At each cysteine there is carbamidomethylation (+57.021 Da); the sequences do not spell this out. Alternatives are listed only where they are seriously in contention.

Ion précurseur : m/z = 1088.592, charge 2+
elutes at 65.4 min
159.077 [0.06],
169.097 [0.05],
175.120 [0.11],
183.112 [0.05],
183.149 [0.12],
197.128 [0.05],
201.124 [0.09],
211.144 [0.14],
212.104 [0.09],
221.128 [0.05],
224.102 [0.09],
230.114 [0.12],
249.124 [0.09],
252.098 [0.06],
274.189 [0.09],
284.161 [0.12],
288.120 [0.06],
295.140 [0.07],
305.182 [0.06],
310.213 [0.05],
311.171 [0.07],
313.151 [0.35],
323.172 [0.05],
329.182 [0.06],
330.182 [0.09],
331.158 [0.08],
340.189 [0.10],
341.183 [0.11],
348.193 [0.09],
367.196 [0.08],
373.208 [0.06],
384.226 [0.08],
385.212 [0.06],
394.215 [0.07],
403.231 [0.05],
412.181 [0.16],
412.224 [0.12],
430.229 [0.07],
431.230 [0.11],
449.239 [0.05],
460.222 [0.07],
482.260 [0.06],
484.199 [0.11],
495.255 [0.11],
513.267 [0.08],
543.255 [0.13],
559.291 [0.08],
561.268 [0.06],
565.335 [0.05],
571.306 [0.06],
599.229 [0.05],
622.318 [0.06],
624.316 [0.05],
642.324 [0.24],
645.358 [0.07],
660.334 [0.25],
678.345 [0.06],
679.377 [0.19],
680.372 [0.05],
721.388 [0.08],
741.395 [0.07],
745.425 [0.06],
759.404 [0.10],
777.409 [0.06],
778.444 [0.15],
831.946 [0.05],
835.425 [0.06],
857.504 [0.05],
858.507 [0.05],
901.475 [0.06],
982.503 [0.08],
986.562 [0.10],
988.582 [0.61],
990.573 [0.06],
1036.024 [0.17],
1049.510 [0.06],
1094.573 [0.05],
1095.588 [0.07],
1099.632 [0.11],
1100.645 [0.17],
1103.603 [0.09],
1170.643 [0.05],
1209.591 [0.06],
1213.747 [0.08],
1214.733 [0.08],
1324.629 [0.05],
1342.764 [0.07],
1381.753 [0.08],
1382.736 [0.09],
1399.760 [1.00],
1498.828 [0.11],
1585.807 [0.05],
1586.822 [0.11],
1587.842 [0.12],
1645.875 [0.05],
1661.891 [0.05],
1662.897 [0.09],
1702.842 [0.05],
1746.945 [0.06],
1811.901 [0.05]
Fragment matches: {"305.182": "y3+", "565.335": "y5+", "679.377": "y6+", "778.444": "y7+", "988.582": "y9+", "1103.603": "y10+", "1399.760": "y13+", "1498.828": "y14+", "1746.945": "y16+", "159.077": "b2+", "230.114": "b3+", "331.158": "b4+", "430.229": "b5+", "678.345": "b7+", "777.409": "b8+", "1381.753": "y13-H2O+", "1382.736": "y13-NH3+", "212.104": "b3-H2O+", "313.151": "b4-H2O+", "513.267": "b6-H2O+", "660.334": "b7-H2O+", "759.404": "b8-H2O+", "169.097": "internal PA", "183.112": "internal TV-H2O", "183.149": "internal PI-CO", "197.128": "internal VP", "201.124": "internal TV", "211.144": "internal PI", "221.128": "internal TF-CO", "249.124": "internal TF", "310.213": "internal PIV", "329.182": "internal GATV", "330.182": "internal VTF-H2O", "348.193": "internal VTF", "373.208": "internal ATVT", "412.181": "internal PAQD", "449.239": "internal TVTF", "622.318": "internal PAQDPI"}
Sequences that fit: {"TGATVTFVPAQDPIVNFLGTK": "99%"}
Chemical formula: C100H158N24O30 | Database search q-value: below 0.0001 | Taxon: Streptomyces peucetius | Order not shown by the fragments: T1-G2, T6-F7, P9-Q11, P13-I14, F17-L18, G19-K21

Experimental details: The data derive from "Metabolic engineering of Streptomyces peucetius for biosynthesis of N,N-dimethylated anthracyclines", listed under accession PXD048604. organism=Streptomyces peucetius subsp. caesius. Digested with trypsin. MS2 spectra: HCD, acquired on Q Exactive HF.